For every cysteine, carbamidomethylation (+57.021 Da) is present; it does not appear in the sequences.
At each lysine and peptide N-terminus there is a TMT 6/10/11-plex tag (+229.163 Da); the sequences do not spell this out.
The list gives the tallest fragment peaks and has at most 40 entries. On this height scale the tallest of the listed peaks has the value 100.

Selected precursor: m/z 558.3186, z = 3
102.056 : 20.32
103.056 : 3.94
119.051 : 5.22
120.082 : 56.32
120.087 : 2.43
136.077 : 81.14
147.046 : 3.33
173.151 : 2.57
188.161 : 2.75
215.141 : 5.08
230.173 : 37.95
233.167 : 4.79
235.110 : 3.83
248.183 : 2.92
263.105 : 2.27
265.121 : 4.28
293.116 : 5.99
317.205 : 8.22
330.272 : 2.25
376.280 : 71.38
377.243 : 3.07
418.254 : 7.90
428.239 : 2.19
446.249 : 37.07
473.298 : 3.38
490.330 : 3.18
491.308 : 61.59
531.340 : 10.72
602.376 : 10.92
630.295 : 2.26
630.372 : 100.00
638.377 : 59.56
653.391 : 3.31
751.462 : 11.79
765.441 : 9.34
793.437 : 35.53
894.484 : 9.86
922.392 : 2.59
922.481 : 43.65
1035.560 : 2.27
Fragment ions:
immonium E: 102.056
immonium F: 120.082
immonium Y: 136.077
intact tag: 230.173
internal-AY: 235.110
internal-FD: 263.105
internal-YE-CO: 265.121
internal-YE: 293.116
b1: 317.205
y1: 376.280
a2: 418.254
b2-H2O: 428.239
b2: 446.249
y2-H2O: 473.298
y2: 491.308
a3: 531.340
a4: 602.376
b4: 630.372
y3: 638.377
y4: 751.462
a5: 765.441
b5: 793.437
a6: 894.484
b6: 922.481
b7: 1035.560
Peptide: SELAYEIFDK
Confidence in the match: very strong
Also possible: none found
Mods: only the fixed ones
Formula: C72[13C]8H123N13[15N]2O23
Monoisotopic mass: 1671.9125 Da
Error: +12.8 ppm
Bond coverage: 8 of 9
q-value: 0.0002
Protein match: Myomesin 2 (Myom2, Q14BI5)
Position in protein: 1020-1029
Neutral mass: 1671.934 Da
Order not shown by the fragments: L3-A4

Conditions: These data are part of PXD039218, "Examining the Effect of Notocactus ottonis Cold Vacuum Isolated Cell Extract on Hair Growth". Skin proteins extracted, FASP trypsin digestion, TMT 10-plex labelling, basic pH reversed-phase stage-tip fractionation into 12 fractions, LC-MS/MS on Q Exactive. Recorded for this sample: organism: Mus musculus; material: skin; treatment: vehicle (propylene glycol, ethanol, water); time: 1 week; fraction: 4. Enzymatic digestion was performed using trypsin. The instrument was Q Exactive, and the fragmentation method was HCD.